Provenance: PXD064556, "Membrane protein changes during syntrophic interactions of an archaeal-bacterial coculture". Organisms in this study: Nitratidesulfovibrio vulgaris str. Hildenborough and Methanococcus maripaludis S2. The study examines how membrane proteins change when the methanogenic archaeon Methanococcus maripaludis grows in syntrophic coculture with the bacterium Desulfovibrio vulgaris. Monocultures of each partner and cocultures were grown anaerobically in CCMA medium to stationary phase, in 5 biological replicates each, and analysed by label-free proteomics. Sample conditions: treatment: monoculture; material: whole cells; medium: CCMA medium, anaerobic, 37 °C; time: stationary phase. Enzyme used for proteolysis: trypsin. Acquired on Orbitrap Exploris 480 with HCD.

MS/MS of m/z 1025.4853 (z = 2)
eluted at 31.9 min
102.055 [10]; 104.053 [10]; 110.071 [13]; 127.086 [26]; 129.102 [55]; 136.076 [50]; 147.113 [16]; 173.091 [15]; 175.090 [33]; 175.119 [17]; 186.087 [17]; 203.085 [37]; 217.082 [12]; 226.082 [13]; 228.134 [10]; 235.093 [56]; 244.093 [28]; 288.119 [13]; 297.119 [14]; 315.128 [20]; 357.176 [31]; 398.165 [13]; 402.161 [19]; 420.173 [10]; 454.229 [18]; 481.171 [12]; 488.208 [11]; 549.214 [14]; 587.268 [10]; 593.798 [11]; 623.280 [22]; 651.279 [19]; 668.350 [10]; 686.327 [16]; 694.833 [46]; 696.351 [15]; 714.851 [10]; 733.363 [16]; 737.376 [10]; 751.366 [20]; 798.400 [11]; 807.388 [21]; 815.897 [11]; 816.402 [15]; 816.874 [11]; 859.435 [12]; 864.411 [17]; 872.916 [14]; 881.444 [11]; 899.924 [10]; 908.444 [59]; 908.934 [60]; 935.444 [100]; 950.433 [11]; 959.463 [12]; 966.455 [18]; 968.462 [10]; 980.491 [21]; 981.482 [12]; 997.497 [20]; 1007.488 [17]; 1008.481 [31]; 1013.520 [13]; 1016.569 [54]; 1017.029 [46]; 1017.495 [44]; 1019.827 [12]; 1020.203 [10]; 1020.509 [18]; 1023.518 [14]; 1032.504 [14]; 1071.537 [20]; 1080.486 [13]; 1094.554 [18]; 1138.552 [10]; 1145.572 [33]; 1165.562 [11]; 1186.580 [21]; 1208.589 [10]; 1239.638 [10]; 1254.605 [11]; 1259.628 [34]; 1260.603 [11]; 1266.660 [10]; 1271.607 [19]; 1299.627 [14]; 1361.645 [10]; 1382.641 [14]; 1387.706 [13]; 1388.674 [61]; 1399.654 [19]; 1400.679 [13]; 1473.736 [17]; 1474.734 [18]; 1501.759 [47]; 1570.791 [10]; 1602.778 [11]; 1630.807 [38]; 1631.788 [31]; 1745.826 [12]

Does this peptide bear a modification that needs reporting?
The answer is no.

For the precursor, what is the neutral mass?
Evaluating 2 × (m/z − 1.00728) gives 2048.956 Da.

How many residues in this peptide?
Length: 18 residues.

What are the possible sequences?
- AMYDGIQRPLNEIENATD (0.99)

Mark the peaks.
Imm-E 102.055
Imm-M 104.053
Imm-Y 136.076
AT internal 173.091
a2 175.090
NA internal 186.087
b2 203.085
y2-H2O 217.082
NE-H2O internal 226.082
LN internal 228.134
y2 235.093
NE internal 244.093
y3-H2O 288.119
ENA-H2O internal 297.119
ENA internal 315.128
LNE internal 357.176
y4-H2O 402.161
y4 420.173
PLNE internal 454.229
b4 481.171
y5 549.214
b6 651.279
b12-NH3 2+ 686.327
b12 2+ 694.833
b13 2+ 751.366
b14-NH3 2+ 807.388
b14 2+ 815.897
b14 2+ 13C 816.402
b15-NH3 2+ 864.411
b15 2+ 872.916
b16-NH3 2+ 899.924
b16 2+ 908.444
b8 935.444
b17-NH3 2+ 950.433
b9 1032.504
b10 1145.572
y11-NH3 1254.605
b11 1259.628
y11 1271.607
y12-NH3 1382.641
b12 1388.674
y12 1399.654
b13 1501.759
b14 1630.807

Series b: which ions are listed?
b2, b4, b6, b8, b9, b10, b11, b12, b13, b14, b15 and b16.

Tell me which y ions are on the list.
y2, y4, y5, y11 and y12.